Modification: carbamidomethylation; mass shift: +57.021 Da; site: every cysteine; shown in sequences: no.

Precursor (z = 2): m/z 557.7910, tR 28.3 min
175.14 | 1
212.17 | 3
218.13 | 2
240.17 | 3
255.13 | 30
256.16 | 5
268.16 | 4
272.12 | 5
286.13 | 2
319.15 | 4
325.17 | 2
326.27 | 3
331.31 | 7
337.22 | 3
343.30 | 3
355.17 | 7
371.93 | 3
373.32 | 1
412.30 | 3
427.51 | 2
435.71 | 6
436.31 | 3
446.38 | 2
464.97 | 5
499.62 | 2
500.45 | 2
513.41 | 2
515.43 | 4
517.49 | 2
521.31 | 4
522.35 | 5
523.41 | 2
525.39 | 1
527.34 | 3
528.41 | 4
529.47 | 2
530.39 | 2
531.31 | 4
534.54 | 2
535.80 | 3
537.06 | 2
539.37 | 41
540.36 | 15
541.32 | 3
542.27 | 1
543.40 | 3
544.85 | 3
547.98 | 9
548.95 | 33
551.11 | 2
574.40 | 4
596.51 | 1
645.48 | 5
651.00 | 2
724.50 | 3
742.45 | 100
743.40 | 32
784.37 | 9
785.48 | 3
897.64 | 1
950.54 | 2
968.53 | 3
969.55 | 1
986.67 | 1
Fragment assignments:
331.31	y(3)
446.38	y(4)
517.49	y(5)
574.40	y(6)
645.48	y(7)
742.45	y(8)
541.32	b(5)
784.37	b(8)
968.53	b(10)
724.50	y(8)-H2O
355.17	b(3)-H2O
950.54	b(10)-H2O
548.95	precursor-H2O++
743.40	y(8) isotope
785.48	b(8) isotope
969.55	b(10) isotope
Matches:
- [Formyl]-SEKPAGADLAK [0.75]
- S[Formyl]EKPAGADLAK [0.15]
Same sequence; the site is what is uncertain.
Source protein: Elongin-A (ELOA, Q14241); Taxon: Homo sapiens; Measured neutral mass: 1113.567 Da

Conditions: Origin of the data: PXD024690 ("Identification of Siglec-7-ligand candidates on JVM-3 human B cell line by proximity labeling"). The specimen is from Homo sapiens. Sample conditions: strain: JVM-3; material: cells; treatment: Siglec-7(R124A)-Fc binding-deficient control bait; extract: streptavidin pull-down of proximity-biotinylated proteins. Cleaved with trypsin. Recorded with CID fragmentation (instrument: LTQ Orbitrap Elite). Fragment m/z values are accurate only to about 0.5.